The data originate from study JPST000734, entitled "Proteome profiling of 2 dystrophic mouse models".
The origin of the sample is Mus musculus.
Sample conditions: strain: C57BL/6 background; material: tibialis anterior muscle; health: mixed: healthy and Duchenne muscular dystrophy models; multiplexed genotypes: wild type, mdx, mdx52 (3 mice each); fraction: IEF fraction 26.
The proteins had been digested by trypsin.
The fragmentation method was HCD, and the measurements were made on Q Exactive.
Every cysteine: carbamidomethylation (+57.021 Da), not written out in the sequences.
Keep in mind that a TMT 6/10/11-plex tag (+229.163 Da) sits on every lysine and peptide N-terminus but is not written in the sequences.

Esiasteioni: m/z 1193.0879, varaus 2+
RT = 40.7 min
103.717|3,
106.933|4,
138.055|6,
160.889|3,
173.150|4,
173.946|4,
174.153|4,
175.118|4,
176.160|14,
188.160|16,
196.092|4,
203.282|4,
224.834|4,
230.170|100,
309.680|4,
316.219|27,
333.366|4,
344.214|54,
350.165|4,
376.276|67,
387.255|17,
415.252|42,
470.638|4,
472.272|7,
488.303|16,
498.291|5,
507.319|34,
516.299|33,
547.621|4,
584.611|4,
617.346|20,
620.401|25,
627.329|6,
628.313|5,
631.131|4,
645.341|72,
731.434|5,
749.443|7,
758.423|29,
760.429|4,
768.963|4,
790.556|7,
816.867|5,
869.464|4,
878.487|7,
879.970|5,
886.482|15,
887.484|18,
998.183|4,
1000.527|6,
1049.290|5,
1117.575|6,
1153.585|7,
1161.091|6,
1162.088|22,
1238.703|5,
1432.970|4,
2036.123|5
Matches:
1. NATELQNSGM[+15.9949]SEEELMK	99%
Elemental formula: C92[13C]8H167N23[15N]2O37S2
Calculated mass: 2384.1605 Da
Precursor mass error: +0.3 ppm
Share of listed intensity explained: 74%
Source protein: Peroxisomal biogenesis factor 19 (Pex19, Q8VCI5)
Organism: Mus musculus
Assigned peaks: 230.170 = intact tag, 316.219 = a(1), 344.214 = b(1), 376.276 = y(1), 387.255 = a(2), 415.252 = b(2), 488.303 = a(3), 498.291 = b(3)-H2O, 507.319 = y(2), 516.299 = b(3), 617.346 = a(4), 620.401 = y(3), 627.329 = b(4)-H2O, 628.313 = b(4)-NH3, 645.341 = b(4), 731.434 = y(4)-H2O, 749.443 = y(4), 758.423 = b(5), 869.464 = b(6)-NH3, 878.487 = y(5), 886.482 = b(6), 1000.527 = b(7), 1161.091 = parent-CH4SO 2+